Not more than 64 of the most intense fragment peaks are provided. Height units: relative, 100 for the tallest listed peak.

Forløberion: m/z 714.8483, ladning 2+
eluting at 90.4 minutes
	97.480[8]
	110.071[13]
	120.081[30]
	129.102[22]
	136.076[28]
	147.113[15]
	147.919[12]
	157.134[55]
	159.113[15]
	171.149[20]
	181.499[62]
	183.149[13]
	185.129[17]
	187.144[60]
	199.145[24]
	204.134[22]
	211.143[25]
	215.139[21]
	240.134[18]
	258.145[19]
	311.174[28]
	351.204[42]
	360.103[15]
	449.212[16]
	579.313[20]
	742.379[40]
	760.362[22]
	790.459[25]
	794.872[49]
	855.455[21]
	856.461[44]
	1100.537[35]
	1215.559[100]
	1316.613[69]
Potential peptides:
* ITDDELYDIFGK (prob. 99%)
Error: +0.0 ppm | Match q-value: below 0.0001 | From protein: Pre-mRNA branch site protein p14, putative (TGME49_305010, A0A125YY00) | Position in protein: 63-74 | Stretches of unproven order: I1-T2, D3-E5, D8-I9
Peak labels:
120.081	F immonium
129.102	y1-H2O
136.076	Y immonium
147.113	y1
187.144	a2
204.134	y2
215.139	b2
351.204	y3
360.103	internal DDE
579.313	y5
742.379	y6
855.455	y7

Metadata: The sample is from Toxoplasma gondii ME49. The sample: strain: ME49; extract: in-gel tryptic digest. Cleavage enzyme: trypsin. Instrument | Orbitrap Eclipse.